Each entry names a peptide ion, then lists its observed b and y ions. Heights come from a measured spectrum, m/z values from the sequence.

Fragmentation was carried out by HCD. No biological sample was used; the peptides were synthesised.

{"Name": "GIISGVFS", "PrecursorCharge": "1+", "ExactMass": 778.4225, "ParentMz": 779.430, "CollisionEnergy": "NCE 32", "data": [[171.1128,260,"b(2)"],[253.1183,1000,"y(2)"],[284.1969,460,"b(3)"],[371.2289,300,"b(4)"],[428.2504,410,"b(5)"],[496.2402,80,"y(5)"],[527.3188,550,"b(6)"],[674.3872,80,"b(7)"]]}

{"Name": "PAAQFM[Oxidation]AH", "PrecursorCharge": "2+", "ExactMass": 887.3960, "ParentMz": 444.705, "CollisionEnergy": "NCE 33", "data": [[156.0768,1000,"y(1)"],[169.0972,180,"b(2)"],[227.1139,110,"y(2)"],[240.1343,130,"b(3)"],[368.1928,40,"b(4)"],[374.1493,40,"y(3)"],[515.2612,70,"b(5)"],[521.2177,50,"y(4)"],[649.2762,20,"y(5)"],[720.3134,100,"y(6)"],[791.3505,80,"y(7)"]]}

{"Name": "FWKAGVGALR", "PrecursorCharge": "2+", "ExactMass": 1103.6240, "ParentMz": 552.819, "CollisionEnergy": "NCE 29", "data": [[175.1190,90,"y(1)"],[288.2030,20,"y(2)"],[334.1550,350,"b(2)"],[386.2454,650,"y(8)^2"],[416.2616,120,"y(4)"],[462.2500,20,"b(3)"],[479.2851,220,"y(9)^2"],[515.3300,50,"y(5)"],[533.2871,160,"b(4)"],[572.3515,520,"y(6)"],[590.3085,10,"b(5)"],[643.3886,1000,"y(7)"],[689.3770,20,"b(6)"],[771.4835,850,"y(8)"],[957.5629,10,"y(9)"]]}

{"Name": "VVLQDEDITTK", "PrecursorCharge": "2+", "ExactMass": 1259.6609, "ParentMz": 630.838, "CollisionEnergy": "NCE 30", "data": [[147.1128,120,"y(1)"],[199.1441,800,"b(2)"],[248.1605,90,"y(2)"],[312.2282,80,"b(3)"],[349.2082,220,"y(3)"],[440.2867,20,"b(4)"],[462.2922,110,"y(4)"],[475.2273,110,"y(8)^2"],[531.7693,250,"y(9)^2"],[577.3192,90,"y(5)"],[581.3035,20,"y(10)^2"],[706.3618,150,"y(6)"],[799.3832,10,"b(7)"],[821.3887,790,"y(7)"],[949.4473,490,"y(8)"],[1062.5314,1000,"y(9)"],[1161.5997,70,"y(10)"]]}

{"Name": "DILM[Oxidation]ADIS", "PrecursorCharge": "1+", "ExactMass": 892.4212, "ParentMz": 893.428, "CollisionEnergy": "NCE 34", "data": [[106.0499,13,"y(1)"],[219.1339,38,"y(2)"],[229.1183,680,"b(2)"],[342.2024,1000,"b(3)"],[489.2378,513,"b(4)"],[552.2334,51,"y(5)"],[560.2748,231,"b(5)"],[665.3174,13,"y(6)"],[675.3018,269,"b(6)"],[788.3859,38,"b(7)"]]}

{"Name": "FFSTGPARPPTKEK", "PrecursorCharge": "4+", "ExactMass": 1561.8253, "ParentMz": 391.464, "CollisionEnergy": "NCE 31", "data": [[147.1128,200,"y(1)"],[276.1554,170,"y(2)"],[295.1441,120,"b(2)"],[341.8697,220,"y(9)^3"],[350.2054,20,"y(6)^2"],[360.8769,40,"y(10)^3"],[382.1761,20,"b(3)"],[404.2504,50,"y(3)"],[428.2560,40,"y(7)^2"],[463.7745,280,"y(8)^2"],[505.2980,30,"y(4)"],[512.3009,570,"y(9)^2"],[540.8116,1000,"y(10)^2"],[591.3355,310,"y(11)^2"],[602.3508,40,"y(5)"],[634.8515,220,"y(12)^2"],[699.4036,150,"y(6)"],[926.5418,30,"y(8)"],[1023.5945,20,"y(9)"],[1080.6160,10,"y(10)"]]}